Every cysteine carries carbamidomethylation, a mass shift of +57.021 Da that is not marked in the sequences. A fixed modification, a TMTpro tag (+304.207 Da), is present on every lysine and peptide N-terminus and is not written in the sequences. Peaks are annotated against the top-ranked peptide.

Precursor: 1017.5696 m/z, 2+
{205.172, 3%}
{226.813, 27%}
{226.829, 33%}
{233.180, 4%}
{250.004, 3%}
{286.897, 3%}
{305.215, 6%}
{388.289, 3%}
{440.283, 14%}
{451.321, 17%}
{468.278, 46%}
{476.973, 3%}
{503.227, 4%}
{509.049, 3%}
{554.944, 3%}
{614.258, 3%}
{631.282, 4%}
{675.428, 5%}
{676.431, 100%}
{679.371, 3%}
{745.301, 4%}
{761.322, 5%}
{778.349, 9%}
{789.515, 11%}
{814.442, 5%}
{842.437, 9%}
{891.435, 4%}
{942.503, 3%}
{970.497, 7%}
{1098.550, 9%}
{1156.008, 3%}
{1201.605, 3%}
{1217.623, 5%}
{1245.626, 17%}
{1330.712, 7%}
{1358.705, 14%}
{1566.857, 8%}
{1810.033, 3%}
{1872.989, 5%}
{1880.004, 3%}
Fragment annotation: y1 (451.321) | y3 (676.431) | y4 (789.515) | y10 (1566.857) | b1 (468.278) | b3 (679.371) | b4 (842.437) | b5 (970.497) | b6 (1098.550) | b7 (1245.626) | b8 (1358.705) | a1 (440.283) | a4 (814.442) | a5 (942.503) | a7 (1217.623) | a8 (1330.712) | internal PNYQ (503.227) | internal PNYQQ (631.282) | internal PNYQQF (778.349) | whole tag (305.215)
Match: YPNYQQFIPQK - high, 99%
PTMs: only the fixed ones; Chemical formula: C84[13C]14H146N18[15N]4O24; Calculated mass: 2033.1231 Da; Backbone bonds with an ion: 8 of 10; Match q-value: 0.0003; Organism: Bdellovibrio bacteriovorus; Measured neutral mass: 2033.125 Da; Order not shown by the fragments: P2-N3, P9-Q10

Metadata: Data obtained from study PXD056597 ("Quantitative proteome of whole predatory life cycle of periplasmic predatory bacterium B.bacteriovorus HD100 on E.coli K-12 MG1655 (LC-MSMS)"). This one is from Bdellovibrio bacteriovorus HD100. Experimental condition: strain: HD100 and K-12 MG1655; material: cell pellet; genotype: wild type; medium: Ca/HEPES buffer. Digestion of the proteins employed trypsin. Which instrument? Orbitrap Fusion Lumos.